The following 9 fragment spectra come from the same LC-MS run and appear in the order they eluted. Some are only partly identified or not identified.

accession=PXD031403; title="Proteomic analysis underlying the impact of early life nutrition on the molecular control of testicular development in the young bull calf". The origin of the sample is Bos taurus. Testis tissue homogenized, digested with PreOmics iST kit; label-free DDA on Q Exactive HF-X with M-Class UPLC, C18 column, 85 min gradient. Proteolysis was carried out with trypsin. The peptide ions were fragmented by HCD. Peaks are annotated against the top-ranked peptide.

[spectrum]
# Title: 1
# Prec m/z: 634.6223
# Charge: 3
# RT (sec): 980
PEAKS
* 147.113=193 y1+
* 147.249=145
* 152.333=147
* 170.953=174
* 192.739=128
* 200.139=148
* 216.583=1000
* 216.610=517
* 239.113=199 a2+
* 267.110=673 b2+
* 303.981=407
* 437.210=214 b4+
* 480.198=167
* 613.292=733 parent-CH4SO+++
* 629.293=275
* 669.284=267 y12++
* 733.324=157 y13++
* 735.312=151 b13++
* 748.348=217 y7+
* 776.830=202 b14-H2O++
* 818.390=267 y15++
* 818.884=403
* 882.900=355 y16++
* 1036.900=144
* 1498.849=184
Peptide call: HEVAKPEM[+15.9949]SEN[+0.9840]AETANK
Match confidence: 50%
Other contenders: HEVAKPEM[+15.9949]SENAETAN[+0.9840]K (prob. 20%); HEVAKP[+15.9949]EMSEN[+0.9840]AETANK (prob. 15%)
Too few site-determining ions to place the modification firmly.

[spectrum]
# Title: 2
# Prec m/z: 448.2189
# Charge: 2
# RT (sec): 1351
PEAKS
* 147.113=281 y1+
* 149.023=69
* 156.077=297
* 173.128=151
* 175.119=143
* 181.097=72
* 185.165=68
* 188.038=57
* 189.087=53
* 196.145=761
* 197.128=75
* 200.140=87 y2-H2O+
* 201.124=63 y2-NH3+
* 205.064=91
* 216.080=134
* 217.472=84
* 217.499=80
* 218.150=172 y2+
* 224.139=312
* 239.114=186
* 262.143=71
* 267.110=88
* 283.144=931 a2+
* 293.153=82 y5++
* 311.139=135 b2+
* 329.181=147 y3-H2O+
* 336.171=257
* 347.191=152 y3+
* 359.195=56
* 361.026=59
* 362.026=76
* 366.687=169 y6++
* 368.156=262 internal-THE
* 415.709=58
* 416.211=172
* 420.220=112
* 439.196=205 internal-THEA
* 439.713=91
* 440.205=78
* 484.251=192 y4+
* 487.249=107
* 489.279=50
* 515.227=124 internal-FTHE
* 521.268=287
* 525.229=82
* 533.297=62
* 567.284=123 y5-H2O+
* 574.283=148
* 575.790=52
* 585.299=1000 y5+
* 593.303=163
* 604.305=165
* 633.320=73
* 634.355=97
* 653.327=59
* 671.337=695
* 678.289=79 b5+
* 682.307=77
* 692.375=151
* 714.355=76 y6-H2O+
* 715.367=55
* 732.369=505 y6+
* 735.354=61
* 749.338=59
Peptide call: YFTHEAK
Match confidence: 99%
Specificity: one end was not made by the enzyme

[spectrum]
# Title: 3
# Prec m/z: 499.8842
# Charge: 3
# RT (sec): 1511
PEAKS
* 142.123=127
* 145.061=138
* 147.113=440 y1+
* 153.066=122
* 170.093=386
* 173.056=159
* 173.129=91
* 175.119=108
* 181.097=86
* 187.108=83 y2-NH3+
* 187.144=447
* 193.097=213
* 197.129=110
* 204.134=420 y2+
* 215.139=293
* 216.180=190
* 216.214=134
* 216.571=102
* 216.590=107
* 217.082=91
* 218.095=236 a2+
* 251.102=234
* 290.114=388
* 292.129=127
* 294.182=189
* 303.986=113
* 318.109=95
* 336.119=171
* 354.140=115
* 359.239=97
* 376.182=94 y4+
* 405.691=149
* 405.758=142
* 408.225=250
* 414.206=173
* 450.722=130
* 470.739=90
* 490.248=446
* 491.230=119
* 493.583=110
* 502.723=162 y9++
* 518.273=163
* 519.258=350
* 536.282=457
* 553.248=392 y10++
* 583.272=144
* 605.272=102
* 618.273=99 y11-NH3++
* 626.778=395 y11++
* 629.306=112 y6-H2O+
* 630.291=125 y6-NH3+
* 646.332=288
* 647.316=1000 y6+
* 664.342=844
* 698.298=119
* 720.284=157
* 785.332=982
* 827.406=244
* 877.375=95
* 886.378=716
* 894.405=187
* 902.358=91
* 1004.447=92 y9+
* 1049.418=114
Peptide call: NMFTNQDRN[+0.9840]GDGK
Match confidence: 85%
Other contenders: NMFTN[+0.9840]QDRNGDGK (prob. 10%)
Too few site-determining ions to place the modification firmly.

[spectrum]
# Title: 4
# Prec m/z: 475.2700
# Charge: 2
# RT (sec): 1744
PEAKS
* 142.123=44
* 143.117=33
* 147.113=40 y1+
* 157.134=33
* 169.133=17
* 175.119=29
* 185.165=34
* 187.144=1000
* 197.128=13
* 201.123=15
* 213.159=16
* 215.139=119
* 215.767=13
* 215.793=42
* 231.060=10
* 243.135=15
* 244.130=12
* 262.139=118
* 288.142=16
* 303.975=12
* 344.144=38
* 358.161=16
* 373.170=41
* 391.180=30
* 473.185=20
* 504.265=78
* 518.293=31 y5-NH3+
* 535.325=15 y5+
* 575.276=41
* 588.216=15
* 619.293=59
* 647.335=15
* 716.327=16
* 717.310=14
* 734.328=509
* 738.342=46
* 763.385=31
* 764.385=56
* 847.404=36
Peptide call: VDVTPPPPK
Match confidence: 25%

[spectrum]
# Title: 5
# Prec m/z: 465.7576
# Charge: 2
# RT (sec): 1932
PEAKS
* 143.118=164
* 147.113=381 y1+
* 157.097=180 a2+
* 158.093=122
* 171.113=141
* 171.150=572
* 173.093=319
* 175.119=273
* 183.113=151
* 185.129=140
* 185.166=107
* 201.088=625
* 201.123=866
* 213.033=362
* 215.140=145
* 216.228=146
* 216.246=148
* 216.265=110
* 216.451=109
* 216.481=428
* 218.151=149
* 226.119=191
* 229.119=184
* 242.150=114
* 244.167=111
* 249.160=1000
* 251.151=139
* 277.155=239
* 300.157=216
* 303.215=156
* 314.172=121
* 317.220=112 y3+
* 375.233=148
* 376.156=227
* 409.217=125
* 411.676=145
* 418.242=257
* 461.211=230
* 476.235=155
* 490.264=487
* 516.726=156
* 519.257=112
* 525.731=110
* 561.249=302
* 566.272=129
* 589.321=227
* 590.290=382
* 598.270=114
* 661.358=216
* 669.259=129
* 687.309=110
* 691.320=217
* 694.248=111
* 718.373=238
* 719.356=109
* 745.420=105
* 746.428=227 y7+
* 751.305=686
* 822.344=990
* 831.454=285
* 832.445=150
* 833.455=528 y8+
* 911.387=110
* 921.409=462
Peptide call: PSGQIMAVK
Match confidence: 50%
Other contenders: PQRMRSR (prob. 5%)
Different peptides fit this precursor.

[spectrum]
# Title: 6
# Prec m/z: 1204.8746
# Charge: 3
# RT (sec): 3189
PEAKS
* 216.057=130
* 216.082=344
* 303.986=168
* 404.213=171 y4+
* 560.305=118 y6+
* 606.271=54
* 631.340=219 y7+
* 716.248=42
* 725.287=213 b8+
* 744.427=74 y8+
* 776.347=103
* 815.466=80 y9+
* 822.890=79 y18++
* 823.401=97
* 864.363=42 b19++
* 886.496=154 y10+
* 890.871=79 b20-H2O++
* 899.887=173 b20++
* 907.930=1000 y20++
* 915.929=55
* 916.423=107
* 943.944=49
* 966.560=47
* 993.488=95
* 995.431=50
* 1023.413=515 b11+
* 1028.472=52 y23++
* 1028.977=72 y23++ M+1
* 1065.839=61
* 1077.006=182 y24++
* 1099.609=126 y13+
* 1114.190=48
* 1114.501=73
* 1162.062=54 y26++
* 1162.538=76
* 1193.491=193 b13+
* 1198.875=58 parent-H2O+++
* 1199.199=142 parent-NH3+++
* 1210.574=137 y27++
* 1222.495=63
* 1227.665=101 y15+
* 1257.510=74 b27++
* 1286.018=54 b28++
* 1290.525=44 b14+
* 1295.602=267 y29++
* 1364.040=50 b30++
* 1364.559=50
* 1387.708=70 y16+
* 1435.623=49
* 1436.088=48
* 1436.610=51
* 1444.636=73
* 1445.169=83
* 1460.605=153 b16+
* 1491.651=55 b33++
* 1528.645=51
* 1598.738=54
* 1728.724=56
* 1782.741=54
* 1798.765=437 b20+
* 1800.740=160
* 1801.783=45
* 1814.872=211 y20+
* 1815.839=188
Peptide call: GSEGSP[+15.9949]GHP[+15.9949]GQP[+15.9949]GPP[+15.9949]GPP[+15.9949]GAP[+15.9949]GPC[+57.0215]C[+57.0215]GAGGVAAIAGVGAEK
Match confidence: 35%

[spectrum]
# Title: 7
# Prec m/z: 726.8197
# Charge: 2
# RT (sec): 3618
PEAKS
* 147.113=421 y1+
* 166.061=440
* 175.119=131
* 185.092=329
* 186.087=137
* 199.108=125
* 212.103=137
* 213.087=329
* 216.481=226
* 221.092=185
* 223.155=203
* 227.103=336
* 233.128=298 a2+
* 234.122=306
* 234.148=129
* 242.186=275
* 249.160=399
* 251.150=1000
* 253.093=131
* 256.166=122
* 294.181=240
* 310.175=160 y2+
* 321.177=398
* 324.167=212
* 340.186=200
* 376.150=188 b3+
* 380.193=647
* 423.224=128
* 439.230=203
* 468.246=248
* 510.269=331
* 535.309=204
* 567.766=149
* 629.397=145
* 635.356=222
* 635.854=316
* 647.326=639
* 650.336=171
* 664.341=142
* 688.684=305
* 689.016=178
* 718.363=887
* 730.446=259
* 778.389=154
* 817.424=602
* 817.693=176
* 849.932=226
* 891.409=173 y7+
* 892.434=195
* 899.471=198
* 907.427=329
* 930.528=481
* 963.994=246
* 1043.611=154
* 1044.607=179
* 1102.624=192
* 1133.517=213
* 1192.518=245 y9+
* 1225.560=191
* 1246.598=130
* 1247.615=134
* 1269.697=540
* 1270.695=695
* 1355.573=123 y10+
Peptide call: PYDWTYTTDYK
Match confidence: 75%

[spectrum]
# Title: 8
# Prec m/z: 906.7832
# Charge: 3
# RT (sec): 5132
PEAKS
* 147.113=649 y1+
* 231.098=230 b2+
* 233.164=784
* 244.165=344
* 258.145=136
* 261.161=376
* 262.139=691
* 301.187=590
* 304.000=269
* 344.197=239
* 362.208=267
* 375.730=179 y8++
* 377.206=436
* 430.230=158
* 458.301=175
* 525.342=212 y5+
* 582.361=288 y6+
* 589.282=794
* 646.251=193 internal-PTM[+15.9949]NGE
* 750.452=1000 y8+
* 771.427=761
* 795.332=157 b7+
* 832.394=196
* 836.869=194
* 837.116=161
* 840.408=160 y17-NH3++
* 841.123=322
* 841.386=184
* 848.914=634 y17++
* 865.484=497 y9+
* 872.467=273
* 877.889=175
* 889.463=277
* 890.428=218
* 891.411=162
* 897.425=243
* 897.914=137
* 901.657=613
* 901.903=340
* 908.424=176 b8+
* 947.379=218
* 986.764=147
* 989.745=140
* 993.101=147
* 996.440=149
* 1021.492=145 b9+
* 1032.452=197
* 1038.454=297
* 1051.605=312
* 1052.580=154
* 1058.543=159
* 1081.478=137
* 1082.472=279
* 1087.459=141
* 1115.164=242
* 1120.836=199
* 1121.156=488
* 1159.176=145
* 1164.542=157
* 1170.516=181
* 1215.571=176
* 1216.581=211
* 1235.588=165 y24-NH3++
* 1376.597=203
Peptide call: TEFTQGMILPTM[+15.9949]NGESVDPAGPPALK as its M+1 isotope
Match confidence: 65%
Other contenders: TEFTQGMILP[+15.9949]TMNGESVDPAGPPALK as its M+1 isotope (prob. 20%)
Too few site-determining ions to place the modification firmly.

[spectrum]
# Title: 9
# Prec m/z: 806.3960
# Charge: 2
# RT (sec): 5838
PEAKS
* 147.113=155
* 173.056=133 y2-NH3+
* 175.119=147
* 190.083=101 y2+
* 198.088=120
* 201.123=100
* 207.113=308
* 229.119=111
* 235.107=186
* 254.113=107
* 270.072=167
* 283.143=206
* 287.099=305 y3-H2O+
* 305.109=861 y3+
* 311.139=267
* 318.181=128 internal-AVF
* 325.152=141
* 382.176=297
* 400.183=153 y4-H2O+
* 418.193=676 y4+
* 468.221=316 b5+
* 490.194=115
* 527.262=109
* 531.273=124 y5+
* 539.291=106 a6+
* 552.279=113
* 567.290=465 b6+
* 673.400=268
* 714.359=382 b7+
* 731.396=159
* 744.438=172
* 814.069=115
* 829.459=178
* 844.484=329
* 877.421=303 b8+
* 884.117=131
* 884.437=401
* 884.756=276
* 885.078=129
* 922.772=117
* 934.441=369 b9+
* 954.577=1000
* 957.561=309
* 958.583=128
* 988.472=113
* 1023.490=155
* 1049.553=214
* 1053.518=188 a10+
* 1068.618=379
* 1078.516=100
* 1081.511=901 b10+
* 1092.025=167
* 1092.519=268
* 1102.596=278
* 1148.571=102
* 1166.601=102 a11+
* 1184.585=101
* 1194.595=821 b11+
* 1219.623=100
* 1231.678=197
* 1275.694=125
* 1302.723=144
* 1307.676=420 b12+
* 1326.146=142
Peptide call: GTTHAVFYGFLLN[+0.9840]GN
Match confidence: 95%